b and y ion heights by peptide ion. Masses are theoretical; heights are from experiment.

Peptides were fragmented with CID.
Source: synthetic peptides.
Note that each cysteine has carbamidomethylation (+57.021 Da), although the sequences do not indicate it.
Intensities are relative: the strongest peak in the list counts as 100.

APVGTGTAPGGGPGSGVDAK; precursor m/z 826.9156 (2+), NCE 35
[325.187, 2] <b4>
[333.177, 2] <y3>
[426.235, 2] <b5>
[451.222, 1] <y11^2+>
[483.256, 1] <b6>
[489.267, 3] <y5>
[499.749, 2] <y12^2+>
[576.299, 2] <y6>
[584.304, 4] <b7>
[655.341, 14] <b8>
[693.336, 2] <y17^2+>
[730.373, 6] <y8>
[742.871, 2] <y18^2+>
[787.394, 5] <y9>
[791.397, 6] <y19^2+>
[809.415, 9] <b10>
[844.416, 4] <y10>
[866.437, 2] <b11>
[901.437, 4] <y11>
[923.458, 3] <b12>
[998.490, 100] <y12>
[1069.527, 15] <y13>
[1164.564, 1] <b15>
[1170.575, 5] <y14>
[1227.596, 10] <y15>
[1320.654, 3] <b17>
[1328.644, 3] <y16>
[1385.666, 5] <y17>
[1435.681, 11] <b18>
[1484.734, 2] <y18>
[1506.718, 2] <b19>

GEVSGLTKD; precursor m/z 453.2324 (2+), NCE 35
[134.045, 16] <y1>
[187.071, 43] <b2>
[262.140, 16] <y2>
[286.140, 32] <b3>
[360.200, 45] <y7^2+>
[363.187, 21] <y3>
[373.172, 28] <b4>
[386.714, 75] <b8^2+>
[424.722, 3] <y8^2+>
[430.193, 11] <b5>
[476.271, 8] <y4>
[533.293, 33] <y5>
[543.277, 44] <b6>
[620.325, 79] <y6>
[644.325, 35] <b7>
[719.393, 59] <y7>
[772.420, 100] <b8>

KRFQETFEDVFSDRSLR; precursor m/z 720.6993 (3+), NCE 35
[266.172, 29] <y4^2+>
[285.203, 4] <b2>
[288.203, 5] <y2>
[323.685, 2] <y5^2+>
[345.190, 1] <b5^2+>
[367.201, 2] <y6^2+>
[375.235, 5] <y3>
[395.714, 3] <b6^2+>
[432.272, 5] <b3>
[440.735, 4] <y7^2+>
[469.248, 5] <b7^2+>
[490.270, 100] <y8^2+>
[531.336, 5] <y4>
[533.769, 8] <b8^2+>
[547.783, 22] <y9^2+>
[560.330, 10] <b4>
[591.283, 16] <b9^2+>
[612.304, 11] <y10^2+>
[640.817, 7] <b10^2+>
[646.363, 4] <y5>
[685.839, 16] <y11^2+>
[689.373, 25] <b5>
[714.351, 8] <b11^2+>
[733.395, 3] <y6>
[736.362, 12] <y12^2+>
[757.867, 3] <b12^2+>
[790.421, 5] <b6>
[800.884, 6] <y13^2+>
[815.381, 3] <b13^2+>
[864.913, 15] <y14^2+>
[880.464, 6] <y7>
[893.431, 9] <b14^2+>
[936.947, 4] <b15^2+>
[937.489, 7] <b7>
[938.447, 33] <y15^2+>
[979.532, 19] <y8>
[993.489, 22] <b16^2+>
[1016.498, 15] <y16^2+>
[1066.532, 9] <b8>
[1094.559, 2] <y9>
[1181.559, 39] <b9>
[1280.627, 1] <b10>
[1629.754, 11] <b13>

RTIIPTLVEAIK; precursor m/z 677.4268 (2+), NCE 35
[260.197, 16] <y2>
[331.234, 24] <y3>
[341.716, 3] <b6^2+>
[371.240, 5] <b3>
[398.258, 22] <b7^2+>
[447.792, 58] <b8^2+>
[460.277, 16] <y4>
[484.324, 57] <b4>
[512.313, 73] <b9^2+>
[547.832, 34] <b10^2+>
[559.345, 9] <y5>
[581.377, 2] <b5>
[604.374, 2] <b11^2+>
[682.425, 11] <b6>
[773.477, 1] <y7>
[795.509, 77] <b7>
[870.529, 30] <y8>
[894.577, 44] <b8>
[983.614, 5] <y9>
[1023.620, 63] <b9>
[1094.657, 100] <b10>
[1096.698, 7] <y10>
[1197.745, 14] <y11>
[1207.741, 75] <b11>

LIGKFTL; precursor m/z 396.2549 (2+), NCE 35
[132.102, 1] <y1>
[227.175, 30] <b2>
[330.708, 1] <b6^2+>
[339.713, 2] <y6^2+>
[565.334, 100] <y5>
[660.408, 3] <b6>
[678.419, 5] <y6>

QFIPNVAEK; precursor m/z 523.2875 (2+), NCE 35
[276.155, 6] <y2>
[280.656, 2] <y5^2+>
[329.182, 29] <y6^2+>
[347.193, 5] <y3>
[385.724, 5] <y7^2+>
[389.218, 10] <b3>
[446.261, 2] <y4>
[459.258, 1] <y8^2+>
[560.304, 4] <y5>
[657.357, 100] <y6>
[770.441, 12] <y7>
[917.509, 1] <y8>

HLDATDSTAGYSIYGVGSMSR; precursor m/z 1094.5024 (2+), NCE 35
[366.177, 9] <b3>
[393.191, 3] <y3>
[437.214, 8] <b4>
[480.223, 5] <y4>
[537.245, 53] <y5>
[538.262, 18] <b5>
[636.313, 13] <y6>
[653.289, 52] <b6>
[693.335, 60] <y7>
[740.321, 11] <b7>
[748.339, 1] <b14^2+>
[841.369, 16] <b8>
[856.398, 86] <y8>
[876.399, 6] <y17^2+>
[912.406, 38] <b9>
[969.427, 45] <b10>
[1025.973, 3] <y20^2+>
[1056.514, 88] <y10>
[1132.491, 58] <b11>
[1219.578, 44] <y11>
[1276.599, 96] <y12>
[1332.607, 31] <b13>
[1347.636, 63] <y13>
[1448.684, 32] <y14>
[1495.670, 42] <b14>
[1535.716, 100] <y15>
[1552.691, 10] <b15>
[1650.743, 33] <y16>
[1651.760, 71] <b16>
[1708.781, 6] <b17>
[1751.791, 26] <y17>
[1795.813, 2] <b18>
[1822.828, 38] <y18>
[1926.854, 4] <b19>
[1937.854, 63] <y19>

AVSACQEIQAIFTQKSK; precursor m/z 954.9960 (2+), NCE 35
[362.240, 8] <y3>
[489.213, 5] <b5>
[490.298, 7] <y4>
[525.801, 3] <y9^2+>
[582.343, 3] <y10^2+>
[591.346, 23] <y5>
[617.271, 7] <b6>
[646.864, 3] <y11^2+>
[710.893, 8] <y12^2+>
[738.414, 77] <y6>
[746.314, 11] <b7>
[790.909, 25] <y13^2+>
[826.427, 25] <y14^2+>
[838.427, 10] <b15^2+>
[851.499, 28] <y7>
[859.398, 16] <b8>
[869.943, 77] <y15^2+>
[881.943, 18] <b16^2+>
[919.477, 30] <y16^2+>
[922.536, 100] <y8>
[987.456, 13] <b9>
[1050.594, 49] <y9>
[1058.494, 18] <b10>
[1163.678, 31] <y10>
[1171.578, 21] <b11>
[1292.721, 28] <y11>
[1318.646, 10] <b12>
[1419.694, 3] <b13>
[1420.779, 16] <y12>
[1547.752, 5] <b14>
[1580.810, 10] <y13>
[1651.847, 2] <y14>
[1738.879, 3] <y15>
[1762.879, 3] <b16>

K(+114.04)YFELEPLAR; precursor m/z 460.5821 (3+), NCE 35
[175.119, 16] <y1>
[228.650, 100] <y4^2+>
[246.156, 13] <y2>
[277.142, 6] <b3^2+>
[293.171, 5] <y5^2+>
[341.663, 4] <b4^2+>
[349.713, 5] <y6^2+>
[359.240, 15] <y3>
[398.205, 28] <b5^2+>
[406.208, 8] <b2>
[414.235, 1] <y7^2+>
[456.293, 43] <y4>
[487.769, 2] <y8^2+>
[511.253, 4] <b7^2+>
[553.277, 6] <b3>
[567.795, 10] <b8^2+>
[569.301, 1] <y9^2+>
[585.336, 13] <y5>
[603.314, 1] <b9^2+>
[682.320, 23] <b4>
[698.420, 2] <y6>
[795.404, 15] <b5>
[924.446, 29] <b6>

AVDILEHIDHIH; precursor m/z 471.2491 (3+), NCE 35
[171.113, 3] <b2>
[286.140, 1] <b3>
[450.720, 2] <y7^2+>
[507.262, 6] <y8^2+>
[563.804, 3] <y9^2+>
[621.317, 100] <y10^2+>
[670.852, 2] <y11^2+>

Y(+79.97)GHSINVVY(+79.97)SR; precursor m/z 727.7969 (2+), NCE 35
[262.151, 9] <y2>
[426.176, 2] <b7^2+>
[438.117, 40] <b3>
[465.726, 3] <y7^2+>
[505.181, 67] <y3>
[509.242, 1] <y8^2+>
[525.149, 17] <b4>
[577.771, 100] <y9^2+>
[597.225, 4] <b9^2+>
[604.249, 63] <y4>
[606.282, 7] <y10^2+>
[638.233, 28] <b5>
[640.741, 2] <b10^2+>
[703.317, 41] <y5>
[752.276, 27] <b6>
[817.360, 95] <y6>
[851.345, 39] <b7>
[930.444, 44] <y7>
[950.413, 40] <b8>
[1017.477, 81] <y8>
[1193.443, 15] <b9>
[1280.475, 2] <b10>

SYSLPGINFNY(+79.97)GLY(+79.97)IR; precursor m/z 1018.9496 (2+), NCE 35
[531.233, 4] <y3>
[548.271, 2] <b5>
[605.293, 1] <b6>
[644.317, 2] <y4>
[660.265, 1] <y9^2+>
[701.338, 5] <y5>
[718.377, 2] <b7>
[745.317, 2] <y11^2+>
[793.844, 100] <y12^2+>
[832.420, 3] <b8>
[850.386, 18] <y13^2+>
[893.902, 7] <y14^2+>
[944.368, 8] <y6>
[979.488, 14] <b9>
[1058.411, 4] <y7>
[1093.531, 4] <b10>
[1205.479, 8] <y8>
[1319.522, 24] <y9>
[1336.561, 2] <b11>
[1393.582, 1] <b12>
[1432.606, 3] <y10>
[1489.628, 3] <y11>
[1506.667, 2] <b13>
[1586.680, 22] <y12>
[1862.780, 2] <b15>